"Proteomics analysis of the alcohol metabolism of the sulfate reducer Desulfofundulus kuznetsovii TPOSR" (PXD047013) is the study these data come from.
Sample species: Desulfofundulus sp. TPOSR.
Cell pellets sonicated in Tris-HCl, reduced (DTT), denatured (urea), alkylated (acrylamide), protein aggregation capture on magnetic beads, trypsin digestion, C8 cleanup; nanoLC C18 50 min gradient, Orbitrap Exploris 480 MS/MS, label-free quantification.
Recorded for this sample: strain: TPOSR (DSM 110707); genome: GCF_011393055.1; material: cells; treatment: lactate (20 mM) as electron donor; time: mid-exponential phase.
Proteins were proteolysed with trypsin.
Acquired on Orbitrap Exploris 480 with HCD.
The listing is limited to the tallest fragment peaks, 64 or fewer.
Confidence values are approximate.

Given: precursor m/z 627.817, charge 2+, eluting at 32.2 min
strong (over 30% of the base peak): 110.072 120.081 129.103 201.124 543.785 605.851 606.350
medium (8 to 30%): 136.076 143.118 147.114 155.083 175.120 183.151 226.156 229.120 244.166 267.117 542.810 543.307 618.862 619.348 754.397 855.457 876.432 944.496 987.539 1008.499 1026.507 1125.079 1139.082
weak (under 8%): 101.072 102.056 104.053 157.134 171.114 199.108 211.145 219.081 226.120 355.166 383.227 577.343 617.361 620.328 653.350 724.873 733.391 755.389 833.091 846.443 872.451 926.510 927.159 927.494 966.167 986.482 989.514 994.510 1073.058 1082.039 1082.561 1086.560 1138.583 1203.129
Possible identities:
1. DIGNTTLMSFR (very likely, 90%)
Backbone bonds with an ion: 4 of 10 | Protein: ADP-ribosyl-[dinitrogen reductase] hydrolase (GFC01_11045, A0A6N7IUJ7) | Observed mass: 1253.619 Da | Stretches of unproven order: D1-I2, G3-T5, L7-F10
Labelled peaks: imm. M 104.053, imm. F 120.081, y1 175.120, a2 201.124, b2 229.120, y5 653.350, y6 754.397, y9-H2O 1008.499, y9 1026.507